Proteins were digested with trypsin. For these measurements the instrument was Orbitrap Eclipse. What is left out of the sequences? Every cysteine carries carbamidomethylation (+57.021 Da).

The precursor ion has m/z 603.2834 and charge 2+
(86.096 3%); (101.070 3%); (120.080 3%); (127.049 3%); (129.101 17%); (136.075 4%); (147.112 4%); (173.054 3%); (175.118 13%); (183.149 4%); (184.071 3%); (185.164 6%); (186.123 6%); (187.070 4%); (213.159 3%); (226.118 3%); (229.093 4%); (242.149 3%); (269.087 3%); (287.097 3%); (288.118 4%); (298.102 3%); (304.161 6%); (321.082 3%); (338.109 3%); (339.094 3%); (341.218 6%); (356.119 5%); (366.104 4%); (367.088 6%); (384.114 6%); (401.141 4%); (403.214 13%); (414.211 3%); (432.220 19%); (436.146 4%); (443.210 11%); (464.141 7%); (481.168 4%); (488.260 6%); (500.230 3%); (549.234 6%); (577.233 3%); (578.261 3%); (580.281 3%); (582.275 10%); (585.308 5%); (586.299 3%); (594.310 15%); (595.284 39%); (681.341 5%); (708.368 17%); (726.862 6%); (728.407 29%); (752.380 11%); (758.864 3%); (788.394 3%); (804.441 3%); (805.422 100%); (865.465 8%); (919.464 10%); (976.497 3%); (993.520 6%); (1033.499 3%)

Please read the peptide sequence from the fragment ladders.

The neutral mass is 1204.552 Da for the 2+ precursor at m/z 603.2834.

y series, C-terminal residue first, counted from water plus a proton (19.018):
y1 175.118: +156.100 = R
y2 304.161: +129.043 = E
y3 432.220: +128.059 = Q
y4 595.284: +163.064 = Y
y5 708.368: +113.084 = L/I
y6 805.422: +97.054 = P
y7 919.464: +114.042 = N
y8 1033.499: +114.035 = N
The whole peptide (MH+) lies 172.06 above the last y ion, matching perhaps D + G (order unknown)

b series, read from the N-terminus, starting from a proton (1.007):
b2 173.054: +172.047 = perhaps D + G (order unknown)
b3 287.097: +114.043 = N
b4 401.141: +114.044 = N

Combined: [172.047 Da]NNPLYQER. These steps give only the mass of each gap. L stands for leucine or isoleucine, which have the same mass.

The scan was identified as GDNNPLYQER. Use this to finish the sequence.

GD weighs 172.048, for the gap of 172.047.
Calculated mass 1204.547 Da; observed 1204.552 Da.

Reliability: 99%
Peaks accounted for: {"imm L/I": 86.096, "imm Q": 101.070, "imm Y": 136.075, "b_2": 173.054, "y_1": 175.118, "internal NN": 229.093, "b_3-H2O": 269.087, "b_3": 287.097, "y_2": 304.161, "b_4-NH3": 384.114, "b_4": 401.141, "y_6++": 403.214, "y_3-H2O": 414.211, "y_3": 432.220, "b_5-NH3": 481.168, "y_4-NH3": 578.261, "y_4": 595.284, "y_5": 708.368, "y_6-NH3": 788.394, "y_6": 805.422, "y_7": 919.464, "y_8": 1033.499}